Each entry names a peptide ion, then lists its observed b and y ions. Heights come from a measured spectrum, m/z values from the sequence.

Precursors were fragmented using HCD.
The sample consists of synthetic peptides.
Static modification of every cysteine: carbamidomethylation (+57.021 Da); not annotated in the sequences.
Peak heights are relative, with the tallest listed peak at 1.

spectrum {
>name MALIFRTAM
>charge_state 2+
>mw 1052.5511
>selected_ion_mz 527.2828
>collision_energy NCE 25
m/z	Height	annotation
150.058	0.38	y1
203.085	0.68	b2
316.169	0.55	b3
426.244	0.11	y7^2+
429.253	0.08	b4
478.244	0.14	y4
625.313	1.00	y5
738.397	0.94	y6
851.481	0.76	y7
922.518	0.32	y8
}

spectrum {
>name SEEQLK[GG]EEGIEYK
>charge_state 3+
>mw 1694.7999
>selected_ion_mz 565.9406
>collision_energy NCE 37
m/z	Height	annotation
147.113	0.61	y1
217.082	0.86	b2
310.176	1.00	y2
346.124	0.21	b3
434.208	0.06	y7^2+
439.219	0.32	y3
474.183	0.20	b4
552.303	0.10	y4
555.277	0.11	y8^2+
587.267	0.14	b5
609.324	0.52	y5
738.367	0.48	y6
867.409	0.60	y7
1109.547	0.15	y8
1222.631	0.06	y9
}

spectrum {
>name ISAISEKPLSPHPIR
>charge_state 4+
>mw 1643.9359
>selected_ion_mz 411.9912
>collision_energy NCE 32
m/z	Height	annotation
175.119	0.15	y1
193.132	0.04	y3^2+
201.123	0.13	b2
207.127	0.04	y5^3+
261.661	0.10	y4^2+
272.160	0.09	b3
288.203	0.02	y2
310.187	0.15	y5^2+
353.703	0.07	y6^2+
385.256	0.76	y3
410.245	0.02	y7^2+
420.907	0.12	y11^3+
458.602	0.11	y12^3+
458.772	0.32	y8^2+
482.281	0.04	y13^3+
511.291	0.09	y14^3+
522.315	0.11	y4
522.819	0.24	y9^2+
587.341	0.06	y10^2+
619.367	0.42	y5
630.851	0.29	b12^2+
687.399	0.09	y12^2+
706.399	0.29	y6
819.484	0.14	y7
826.467	0.01	b8
916.536	1.00	y8
1044.631	0.03	y9
}

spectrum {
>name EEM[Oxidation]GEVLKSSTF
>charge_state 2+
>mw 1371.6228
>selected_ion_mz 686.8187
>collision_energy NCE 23
m/z	Height	annotation
166.086	0.50	y1
259.092	0.15	b2
267.134	0.52	y2
354.166	0.05	y3
406.128	0.17	b3
441.198	0.12	y4
463.149	0.03	b4
466.723	0.01	b8^2+
553.755	0.02	b10^2+
557.776	0.44	y10^2+
569.293	0.86	y5
592.192	0.16	b5
604.279	0.14	b11^2+
622.297	0.05	y11^2+
682.377	1.00	y6
691.260	0.21	b6
781.445	0.80	y7
804.344	0.19	b7
910.488	0.14	y8
932.439	0.06	b8
967.509	0.57	y9
1019.471	0.07	b9
1106.503	0.16	b10
1114.545	0.16	y10
1207.551	0.09	b11
}

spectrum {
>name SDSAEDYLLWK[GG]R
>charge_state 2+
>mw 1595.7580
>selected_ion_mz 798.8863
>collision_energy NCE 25
m/z	Height	annotation
175.119	0.29	y1
203.066	0.09	b2
290.098	0.18	b3
361.135	0.10	b4
417.257	0.49	y2
490.178	0.13	b5
603.336	1.00	y3
605.205	0.20	b6
618.822	0.06	y8^2+
654.341	0.07	y9^2+
697.857	0.23	y10^2+
716.420	0.91	y4
755.370	0.05	y11^2+
768.268	0.21	b7
829.504	0.62	y5
881.352	0.28	b8
992.568	0.47	y6
994.436	0.20	b9
1107.595	0.64	y7
1180.516	0.05	b10
1236.637	0.40	y8
1307.674	0.08	y9
1394.706	0.05	y10
1422.654	0.05	b11
}

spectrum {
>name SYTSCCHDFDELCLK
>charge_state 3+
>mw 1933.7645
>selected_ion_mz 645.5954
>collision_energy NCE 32
m/z	Height	annotation
147.113	0.20	y1
251.103	0.29	b2
260.197	0.19	y2
352.150	0.05	b3
420.228	0.20	y3
439.182	0.09	b4
533.312	0.12	y4
588.771	0.12	y9^2+
662.354	0.15	y5
668.787	0.14	y10^2+
748.802	0.26	y11^2+
777.381	0.11	y6
792.318	0.45	y12^2+
842.842	1.00	y13^2+
924.450	0.14	y7
1039.476	0.21	y8
1176.535	0.12	y9
1336.566	0.05	y10
}

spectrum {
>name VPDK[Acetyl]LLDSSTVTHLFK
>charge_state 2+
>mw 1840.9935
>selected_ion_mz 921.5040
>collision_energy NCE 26
m/z	Height	annotation
147.113	0.02	y1
197.128	0.03	b2
294.181	0.09	y2
312.155	0.03	b3
407.265	0.11	y3
482.261	0.29	b4
544.324	0.14	y4
595.345	0.27	b5
645.372	0.17	y5
708.429	0.15	b6
718.375	0.20	b13^2+
744.440	0.03	y6
765.930	0.11	y13^2+
774.917	0.33	b14^2+
823.456	0.31	b7
845.488	0.09	y7
848.451	0.22	b15^2+
871.970	1.00	y15^2+
910.488	0.03	b8
932.520	0.12	y8
1019.552	0.31	y9
1134.579	0.46	y10
1247.663	0.58	y11
1360.747	0.30	y12
1435.743	0.04	b13
1530.853	0.03	y13
1645.880	0.08	y14
}